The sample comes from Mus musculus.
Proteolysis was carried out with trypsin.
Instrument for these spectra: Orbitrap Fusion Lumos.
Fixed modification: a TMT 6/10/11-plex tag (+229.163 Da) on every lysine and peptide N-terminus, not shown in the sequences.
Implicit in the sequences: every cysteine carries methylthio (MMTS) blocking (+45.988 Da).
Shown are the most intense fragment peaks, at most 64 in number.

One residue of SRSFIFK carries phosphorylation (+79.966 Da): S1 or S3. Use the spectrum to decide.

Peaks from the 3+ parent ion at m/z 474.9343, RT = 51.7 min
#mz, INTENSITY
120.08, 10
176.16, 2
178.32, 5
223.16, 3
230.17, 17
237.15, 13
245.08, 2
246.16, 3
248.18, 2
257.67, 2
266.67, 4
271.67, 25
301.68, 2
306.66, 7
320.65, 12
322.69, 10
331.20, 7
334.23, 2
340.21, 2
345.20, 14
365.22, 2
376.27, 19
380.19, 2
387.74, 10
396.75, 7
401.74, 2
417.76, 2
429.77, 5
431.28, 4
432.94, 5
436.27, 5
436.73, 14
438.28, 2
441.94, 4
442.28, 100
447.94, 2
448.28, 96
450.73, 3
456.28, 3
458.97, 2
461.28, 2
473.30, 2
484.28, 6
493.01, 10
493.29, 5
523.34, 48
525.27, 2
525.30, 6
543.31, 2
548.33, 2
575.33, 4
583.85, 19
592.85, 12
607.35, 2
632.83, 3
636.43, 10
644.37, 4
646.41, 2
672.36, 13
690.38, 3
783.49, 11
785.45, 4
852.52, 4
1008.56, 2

Position of the modification: S3. Written out: SRS[+79.9663]FIFK. The observation of b2^2 at 237.15 and b2 at 473.30 is consistent with S3 and inconsistent with S1.

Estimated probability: 99%
Peak labels:
precursor-H3PO4^3	442.28
y2	523.34
b3-H3PO4^2	271.67
y1	376.27
tag ion	230.17
b4-H3PO4^2	345.20
b2^2	237.15
b3^2	320.65
y4	783.49
y3	636.43
immonium F	120.08
y5-H3PO4	852.52
b5^2	450.73
b2-NH3	456.28
b2	473.30
b5-H3PO4^2	401.74